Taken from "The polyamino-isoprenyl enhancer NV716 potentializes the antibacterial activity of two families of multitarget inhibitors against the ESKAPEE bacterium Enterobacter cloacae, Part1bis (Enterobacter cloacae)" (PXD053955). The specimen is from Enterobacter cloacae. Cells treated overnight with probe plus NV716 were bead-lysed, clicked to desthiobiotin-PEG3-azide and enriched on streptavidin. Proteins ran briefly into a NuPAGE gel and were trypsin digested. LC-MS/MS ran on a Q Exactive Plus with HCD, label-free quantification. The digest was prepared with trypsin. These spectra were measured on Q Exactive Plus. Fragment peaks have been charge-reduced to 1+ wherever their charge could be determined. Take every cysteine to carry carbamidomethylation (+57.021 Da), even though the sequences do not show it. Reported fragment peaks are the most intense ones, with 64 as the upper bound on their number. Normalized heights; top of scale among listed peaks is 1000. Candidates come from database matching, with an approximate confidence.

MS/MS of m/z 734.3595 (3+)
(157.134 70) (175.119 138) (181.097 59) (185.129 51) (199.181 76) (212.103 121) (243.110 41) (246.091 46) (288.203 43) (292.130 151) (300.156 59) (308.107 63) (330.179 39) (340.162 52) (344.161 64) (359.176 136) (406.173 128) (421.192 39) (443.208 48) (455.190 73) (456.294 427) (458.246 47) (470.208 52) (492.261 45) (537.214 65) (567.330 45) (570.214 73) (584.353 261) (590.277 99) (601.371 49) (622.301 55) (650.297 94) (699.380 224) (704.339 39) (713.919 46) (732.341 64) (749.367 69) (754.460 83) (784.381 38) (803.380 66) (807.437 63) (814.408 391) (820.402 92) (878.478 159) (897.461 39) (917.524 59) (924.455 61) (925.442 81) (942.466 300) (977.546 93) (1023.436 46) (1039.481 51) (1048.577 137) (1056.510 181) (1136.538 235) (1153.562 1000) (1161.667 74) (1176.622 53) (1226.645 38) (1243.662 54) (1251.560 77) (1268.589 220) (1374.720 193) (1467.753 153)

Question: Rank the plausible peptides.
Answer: YQNMLVAIDPNQDDQPALR - firm

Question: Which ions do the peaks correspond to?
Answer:
157.134: AI-28 internal
175.119: y(1)
185.129: AI internal
212.103: PN internal
243.110: QN internal
246.091: NM internal
288.203: y(2)
292.130: b(2)
300.156: AID internal
340.162: PNQ internal
359.176: NML internal
406.173: b(3)
455.190: DPNQ internal
456.294: y(4)
458.246: NMLV internal
537.214: b(4)
567.330: y(5)-17
570.214: PNQDD internal
584.353: y(5)
622.301: a(5)
650.297: b(5)
699.380: y(6)
732.341: b(6)-17
749.367: b(6)
803.380: b(7)-17
814.408: y(7)
820.402: b(7)
924.455: y(8)-18
925.442: y(8)-17
942.466: y(8)
1039.481: y(9)-17
1056.510: y(9)
1136.538: y(10)-17
1153.562: y(10)
1251.560: y(11)-17
1268.589: y(11)

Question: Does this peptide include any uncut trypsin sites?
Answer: Zero missed sites.